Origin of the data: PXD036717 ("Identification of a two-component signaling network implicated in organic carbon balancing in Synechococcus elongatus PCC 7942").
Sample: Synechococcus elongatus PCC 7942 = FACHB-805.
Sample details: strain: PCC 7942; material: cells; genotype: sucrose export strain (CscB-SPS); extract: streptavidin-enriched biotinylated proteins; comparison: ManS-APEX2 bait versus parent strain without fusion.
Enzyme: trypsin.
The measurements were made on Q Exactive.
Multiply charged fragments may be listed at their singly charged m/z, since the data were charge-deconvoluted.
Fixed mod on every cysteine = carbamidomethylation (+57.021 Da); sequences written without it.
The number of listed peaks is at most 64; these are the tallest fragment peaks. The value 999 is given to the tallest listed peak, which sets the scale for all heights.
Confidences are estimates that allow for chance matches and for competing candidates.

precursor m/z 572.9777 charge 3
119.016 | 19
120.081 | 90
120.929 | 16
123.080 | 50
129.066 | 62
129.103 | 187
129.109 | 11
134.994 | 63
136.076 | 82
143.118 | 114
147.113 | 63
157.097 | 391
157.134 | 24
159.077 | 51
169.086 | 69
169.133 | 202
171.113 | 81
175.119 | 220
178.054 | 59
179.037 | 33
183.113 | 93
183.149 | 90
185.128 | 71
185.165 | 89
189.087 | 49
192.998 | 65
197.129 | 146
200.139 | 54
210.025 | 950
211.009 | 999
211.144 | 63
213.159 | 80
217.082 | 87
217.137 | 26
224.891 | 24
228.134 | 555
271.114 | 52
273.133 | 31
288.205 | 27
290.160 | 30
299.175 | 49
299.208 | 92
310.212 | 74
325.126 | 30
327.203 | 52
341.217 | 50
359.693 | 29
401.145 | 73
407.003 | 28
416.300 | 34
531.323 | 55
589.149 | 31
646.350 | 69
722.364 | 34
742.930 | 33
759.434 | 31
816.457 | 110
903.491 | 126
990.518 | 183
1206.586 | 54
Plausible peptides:
1) VGAVLASESSGLDDLKR (99%)
Modifications: none
Calculated monoisotopic mass: 1715.9054 Da
Explained intensity: 34%
Cleavages seen: 12 of 16
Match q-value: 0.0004
Protein's organism: Synechococcus elongatus
Annotated peaks: b3 (228.134), b2 (157.097), y1 (175.119), a2 (129.103), y9 (990.518), y8 (903.491), y7 (816.457), a4 (299.208), y5 (646.350), y4 (531.323), y11 (1206.586), a3 (200.139), b4 (327.203), int(GAVL) (341.217), y3 (416.300), y6 (759.434)